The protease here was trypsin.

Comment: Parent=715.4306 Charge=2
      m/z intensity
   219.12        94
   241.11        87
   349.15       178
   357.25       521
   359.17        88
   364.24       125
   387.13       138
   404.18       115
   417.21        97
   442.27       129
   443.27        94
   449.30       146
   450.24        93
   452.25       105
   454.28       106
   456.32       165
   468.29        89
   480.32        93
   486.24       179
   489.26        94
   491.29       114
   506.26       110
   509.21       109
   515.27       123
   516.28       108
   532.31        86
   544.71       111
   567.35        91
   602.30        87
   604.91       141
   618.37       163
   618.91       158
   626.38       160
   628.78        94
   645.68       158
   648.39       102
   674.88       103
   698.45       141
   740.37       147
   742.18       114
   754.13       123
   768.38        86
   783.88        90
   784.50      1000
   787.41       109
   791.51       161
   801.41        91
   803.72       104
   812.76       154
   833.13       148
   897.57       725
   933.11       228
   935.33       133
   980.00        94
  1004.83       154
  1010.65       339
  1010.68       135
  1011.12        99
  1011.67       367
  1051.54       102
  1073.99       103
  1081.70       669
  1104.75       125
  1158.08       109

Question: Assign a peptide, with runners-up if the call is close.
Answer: NSFALLSLQVPLK (very strong)

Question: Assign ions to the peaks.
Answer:
349.15: b3
357.25: y3
442.27: int LSLQ
449.30: y8^2
456.32: y4
515.27: b5-H2O
567.35: y5-NH3
784.50: y7
897.57: y8
1010.65: y9
1081.70: y10

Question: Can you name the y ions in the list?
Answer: y3, y4, y7, y8, y9 and y10.

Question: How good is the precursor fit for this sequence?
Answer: Computed m/z 715.4243, giving +8.8 ppm error.